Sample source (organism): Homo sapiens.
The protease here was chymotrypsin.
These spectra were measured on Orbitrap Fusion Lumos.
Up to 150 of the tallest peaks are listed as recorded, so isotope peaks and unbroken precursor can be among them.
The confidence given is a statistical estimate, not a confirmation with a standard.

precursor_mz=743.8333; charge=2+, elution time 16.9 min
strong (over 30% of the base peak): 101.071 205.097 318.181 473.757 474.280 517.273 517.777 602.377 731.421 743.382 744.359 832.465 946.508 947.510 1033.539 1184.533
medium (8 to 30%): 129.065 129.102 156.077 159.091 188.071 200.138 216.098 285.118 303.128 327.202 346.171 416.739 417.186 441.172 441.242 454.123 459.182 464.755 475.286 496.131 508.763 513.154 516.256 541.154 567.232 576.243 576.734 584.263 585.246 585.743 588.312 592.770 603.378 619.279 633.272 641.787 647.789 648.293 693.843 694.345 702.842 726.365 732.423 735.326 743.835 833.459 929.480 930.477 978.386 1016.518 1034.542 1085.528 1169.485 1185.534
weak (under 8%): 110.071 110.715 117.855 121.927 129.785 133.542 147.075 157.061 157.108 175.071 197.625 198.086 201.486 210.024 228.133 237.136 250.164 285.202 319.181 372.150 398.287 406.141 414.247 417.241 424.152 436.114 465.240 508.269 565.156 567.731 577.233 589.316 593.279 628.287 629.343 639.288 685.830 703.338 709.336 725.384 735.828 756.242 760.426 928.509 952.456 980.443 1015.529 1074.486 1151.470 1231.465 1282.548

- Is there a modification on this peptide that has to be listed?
  Yes. Modification list: trioxidation on C4.

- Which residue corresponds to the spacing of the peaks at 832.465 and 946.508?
  The gap is 114.043, which matches asparagine (N), residue mass 114.043.

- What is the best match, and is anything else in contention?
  {"SSQC(+47.98)SNTEKRLW": 0.90}

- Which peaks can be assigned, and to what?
  517.273 -> y8^2+, 946.508 -> y7, 602.377 -> y4, 1184.533 -> y9, 731.421 -> y5, 474.280 -> y3, 832.465 -> y6, 1033.539 -> y8, 473.757 -> y7^2+, 101.071 -> Imm-Q, 947.510 -> y7 isotope, 205.097 -> y1, 517.777 -> y8^2+ isotope, 318.181 -> y2, 1185.534 -> y9 isotope, 303.128 -> b3, 576.734 -> b10-NH3^2+, 647.789 -> y10-H2O^2+, 592.770 -> y9^2+, 743.835 -> prec^2+, 1034.542 -> y8 isotope, 585.246 -> b10^2+, 929.480 -> y7-NH3, 576.243 -> b10-H2O^2+, 159.091 -> Imm-W, 648.293 -> y10-H2O^2+ isotope, 285.118 -> b3-H2O, 584.263 -> y9-NH3^2+, 541.154 -> b5, 732.423 -> y5 isotope, 603.378 -> y4 isotope, 475.286 -> y3 isotope, 508.763 -> y8-NH3^2+, 1016.518 -> y8-NH3, 454.123 -> b4, 1169.485 -> b10, 416.739 -> y6^2+, 585.743 -> b10^2+ isotope, 641.787 -> b11^2+, 216.098 -> internal SQ, 464.755 -> y7-H2O^2+, 930.477 -> y7-NH3 isotope, 633.272 -> b11-NH3^2+, 756.242 -> b7, 1151.470 -> b10-H2O, 147.075 -> a2, 285.202 -> internal KR, 175.071 -> b2, 157.061 -> b2-H2O, 508.269 -> y8-H2O^2+, 577.233 -> b10-NH3^2+ isotope, 436.114 -> b4-H2O, 417.241 -> y6^2+ isotope, 414.247 -> internal EKR, 465.240 -> y7-NH3^2+, 1015.529 -> y8-H2O, 398.287 -> internal KRL, 198.086 -> internal SQ-H2O, 319.181 -> y2 isotope